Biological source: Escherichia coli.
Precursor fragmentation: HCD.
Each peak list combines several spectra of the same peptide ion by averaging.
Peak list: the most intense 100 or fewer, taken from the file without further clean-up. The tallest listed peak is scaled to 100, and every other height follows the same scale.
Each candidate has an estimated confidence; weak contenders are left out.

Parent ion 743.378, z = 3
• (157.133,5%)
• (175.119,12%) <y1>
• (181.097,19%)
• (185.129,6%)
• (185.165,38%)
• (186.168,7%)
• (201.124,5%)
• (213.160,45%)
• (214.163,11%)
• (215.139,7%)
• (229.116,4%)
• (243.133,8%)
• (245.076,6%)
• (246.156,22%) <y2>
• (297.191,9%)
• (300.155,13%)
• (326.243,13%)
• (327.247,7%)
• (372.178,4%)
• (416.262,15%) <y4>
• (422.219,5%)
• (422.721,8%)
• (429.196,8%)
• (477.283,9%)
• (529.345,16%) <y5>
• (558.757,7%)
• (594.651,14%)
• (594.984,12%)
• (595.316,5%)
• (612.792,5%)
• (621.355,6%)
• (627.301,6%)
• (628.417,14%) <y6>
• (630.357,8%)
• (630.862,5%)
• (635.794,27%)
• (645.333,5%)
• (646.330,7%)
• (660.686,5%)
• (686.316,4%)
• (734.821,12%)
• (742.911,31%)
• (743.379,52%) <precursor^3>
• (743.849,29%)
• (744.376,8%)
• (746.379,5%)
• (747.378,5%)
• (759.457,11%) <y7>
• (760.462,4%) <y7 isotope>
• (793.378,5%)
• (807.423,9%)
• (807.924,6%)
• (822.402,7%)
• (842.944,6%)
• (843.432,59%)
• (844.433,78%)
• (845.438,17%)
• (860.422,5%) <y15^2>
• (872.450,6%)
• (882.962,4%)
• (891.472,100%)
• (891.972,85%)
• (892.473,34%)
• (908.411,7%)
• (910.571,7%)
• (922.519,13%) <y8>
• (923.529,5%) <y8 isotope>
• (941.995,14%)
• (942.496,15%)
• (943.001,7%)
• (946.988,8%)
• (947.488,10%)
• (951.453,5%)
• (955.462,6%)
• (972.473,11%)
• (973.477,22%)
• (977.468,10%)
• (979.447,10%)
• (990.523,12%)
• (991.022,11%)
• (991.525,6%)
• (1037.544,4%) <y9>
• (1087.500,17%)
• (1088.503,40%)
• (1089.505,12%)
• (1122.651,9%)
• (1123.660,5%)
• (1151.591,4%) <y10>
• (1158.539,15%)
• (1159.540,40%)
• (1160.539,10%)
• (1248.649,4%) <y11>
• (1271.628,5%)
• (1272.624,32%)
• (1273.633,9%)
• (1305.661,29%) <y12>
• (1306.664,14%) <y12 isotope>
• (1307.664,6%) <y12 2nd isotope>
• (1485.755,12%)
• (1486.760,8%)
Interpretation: AAPTPAK[Carboxymethyl]PMGPNDYMVIGLAR
Confidence in the match: fairly high, 90%
Protein: PTS system mannose-specific EIIAB component (manX, P69797)
Protein's organism: Escherichia coli
Residues whose order the peaks leave open: A1-A6, K7-M9, G18-L19